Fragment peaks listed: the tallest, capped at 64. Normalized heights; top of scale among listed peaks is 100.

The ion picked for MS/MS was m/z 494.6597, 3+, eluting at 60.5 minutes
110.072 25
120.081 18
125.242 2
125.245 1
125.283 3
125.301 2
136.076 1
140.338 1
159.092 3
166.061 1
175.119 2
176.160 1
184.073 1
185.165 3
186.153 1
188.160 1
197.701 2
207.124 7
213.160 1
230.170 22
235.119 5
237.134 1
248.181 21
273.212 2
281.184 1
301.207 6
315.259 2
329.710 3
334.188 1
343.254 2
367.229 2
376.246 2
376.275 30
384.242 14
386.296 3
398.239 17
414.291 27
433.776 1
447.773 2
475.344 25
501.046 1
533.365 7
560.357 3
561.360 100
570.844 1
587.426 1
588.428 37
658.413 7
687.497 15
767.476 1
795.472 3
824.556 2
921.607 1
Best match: [TMT6plex]-ALFPHVLVK[TMT6plex] (near certain, 99%)
Modified residues: a TMT 6/10/11-plex tag on the N-terminus and a TMT 6/10/11-plex tag on K9 | Formula: C67[13C]8H122N14[15N]2O14 | Calculated mass: 1480.9536 Da | Error: +2.5 ppm | Backbone bonds with an ion: 8 of 8 | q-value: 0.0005 | Precursor neutral mass: 1480.957 Da
Peak labels:
110.072 25 imm H
120.081 18 imm F
125.242 2 ?
125.245 1 ?
125.283 3 ?
125.301 2 ?
136.076 1 ?
140.338 1 ?
159.092 3 ?
166.061 1 ?
175.119 2 ?
176.160 1 ?
184.073 1 ?
185.165 3 internal VL-CO
186.153 1 ?
188.160 1 ?
197.701 2 ?
207.124 7 internal PH-CO
213.160 1 internal VL
230.170 22 intact tag
235.119 5 internal PH
237.134 1 internal HV
248.181 21 ?
273.212 2 a1
281.184 1 ?
301.207 6 b1
315.259 2 ?
329.710 3 ?
334.188 1 internal PHV
343.254 2 ?
367.229 2 ?
376.246 2 ?
376.275 30 y1
384.242 14 ?
386.296 3 a2
398.239 17 b5^2
414.291 27 b2
433.776 1 ?
447.773 2 b6^2
475.344 25 y2
501.046 1 ?
533.365 7 a3
560.357 3 ?
561.360 100 b3
570.844 1 ?
587.426 1 ?
588.428 37 y3
658.413 7 b4
687.497 15 y4
767.476 1 a5
795.472 3 b5
824.556 2 y5
921.607 1 y6

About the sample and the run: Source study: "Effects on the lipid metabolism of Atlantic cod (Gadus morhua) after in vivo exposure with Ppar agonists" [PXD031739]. organism=Gadus morhua. Conditions of this sample: material: liver. The protease used was trypsin. Fragmentation was carried out by HCD, with Q Exactive as the instrument.